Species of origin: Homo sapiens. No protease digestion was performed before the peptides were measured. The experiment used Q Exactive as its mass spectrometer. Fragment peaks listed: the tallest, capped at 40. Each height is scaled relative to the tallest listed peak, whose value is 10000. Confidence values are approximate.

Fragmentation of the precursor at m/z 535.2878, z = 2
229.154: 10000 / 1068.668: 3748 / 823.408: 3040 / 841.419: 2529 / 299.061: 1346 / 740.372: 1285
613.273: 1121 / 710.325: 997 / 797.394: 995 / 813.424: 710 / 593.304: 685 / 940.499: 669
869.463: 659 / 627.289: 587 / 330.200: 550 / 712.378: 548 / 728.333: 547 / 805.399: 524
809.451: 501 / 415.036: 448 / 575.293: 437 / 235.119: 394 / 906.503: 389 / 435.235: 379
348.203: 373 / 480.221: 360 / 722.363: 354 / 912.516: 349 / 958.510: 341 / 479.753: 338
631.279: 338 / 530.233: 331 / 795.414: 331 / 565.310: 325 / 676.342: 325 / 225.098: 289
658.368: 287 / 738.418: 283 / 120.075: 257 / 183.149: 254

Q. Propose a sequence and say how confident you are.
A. LPHSSAFTPL
Probability: 99%
Other possibilities: none

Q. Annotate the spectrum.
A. 229.154 y2+; 823.408 b8-H2O+; 841.419 b8+; 740.372 b7+; 813.424 a8+; 593.304 b6+; 627.289 int. PHSSAF; 330.200 y3+; 712.378 a7+; 575.293 b6-H2O+; 235.119 int. PH; 435.235 b4+; 348.203 b3+; 480.221 int. PHSSA; 565.310 a6+; 225.098 int. HS; 183.149 a2+

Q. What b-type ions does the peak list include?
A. b3, b4, b6, b7 and b8.

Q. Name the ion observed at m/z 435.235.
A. What appears at m/z 435.235 is b4+, namely the first 4 residues (LPHS), charge 1+.

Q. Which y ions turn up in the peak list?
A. y2 and y3.

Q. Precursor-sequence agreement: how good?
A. The theoretical m/z is 535.2875, which gives an error of +0.6 ppm.